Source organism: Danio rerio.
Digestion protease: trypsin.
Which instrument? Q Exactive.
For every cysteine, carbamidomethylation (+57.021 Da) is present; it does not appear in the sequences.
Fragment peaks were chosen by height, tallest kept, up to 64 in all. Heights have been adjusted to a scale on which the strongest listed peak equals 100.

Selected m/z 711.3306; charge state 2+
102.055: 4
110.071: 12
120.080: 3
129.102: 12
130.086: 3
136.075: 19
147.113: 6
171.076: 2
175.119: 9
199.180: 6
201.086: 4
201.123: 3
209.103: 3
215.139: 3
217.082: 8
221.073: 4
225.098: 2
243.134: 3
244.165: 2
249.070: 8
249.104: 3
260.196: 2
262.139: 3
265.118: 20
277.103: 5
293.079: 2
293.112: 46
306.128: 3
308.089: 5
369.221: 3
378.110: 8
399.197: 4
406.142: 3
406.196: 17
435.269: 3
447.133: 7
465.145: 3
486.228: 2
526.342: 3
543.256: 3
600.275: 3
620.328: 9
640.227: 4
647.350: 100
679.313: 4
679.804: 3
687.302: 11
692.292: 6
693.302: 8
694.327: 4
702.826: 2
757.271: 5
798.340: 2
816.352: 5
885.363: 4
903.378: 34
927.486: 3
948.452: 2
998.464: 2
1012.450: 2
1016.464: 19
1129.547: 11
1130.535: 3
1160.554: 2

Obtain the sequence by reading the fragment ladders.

For precursor m/z 711.3306 and charge 2+: neutral mass 1420.647 Da.

y series, C-terminal residue first, counted from water plus a proton (19.018):
y1 147.113: +128.095 = K
y2 262.139: +115.026 = D
y3 399.197: +137.058 = H
y4 486.228: +87.031 = S
y5 543.256: +57.028 = G
y6 600.275: +57.019 = G
y7 687.302: +87.027 = S
y8 816.352: +129.050 = E
y9 903.378: +87.026 = S
y10 1016.464: +113.086 = L/I
y11 1129.547: +113.083 = L/I
Final y -> MH+: 292.11 = a gap consistent with E + Y

b series from the N-terminal end, starting value H+ (1.007):
b2 293.112: +292.105 = a gap consistent with E + Y
b3 406.196: +113.084 = L/I

Partial sequence: [292.105 Da]LLSESGGSHDK. L = Leu or Ile.

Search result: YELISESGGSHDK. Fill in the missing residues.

YE weighs 292.106, for the gap of 292.105.
The whole peptide comes to 1420.647 Da, against 1420.647 measured.

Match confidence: 0.99
Annotation: y1 (147.11) | y2 (262.14) | y3 (399.20) | y4 (486.23) | y5 (543.26) | y6 (600.28) | y7 (687.30) | y8 (816.35) | y9 (903.38) | y10 (1016.46) | y11 (1129.55) | b2 (293.11) | b3 (406.20) | y1-H2O (129.10) | y1-NH3 (130.09) | y8-H2O (798.34) | y9-H2O (885.36) | a2 (265.12) | int. IS (201.12) | int. EL-CO (215.14) | int. SE (217.08) | int. SH (225.10) | int. EL (243.13) | imm. E (102.06) | imm. H (110.07) | imm. Y (136.08)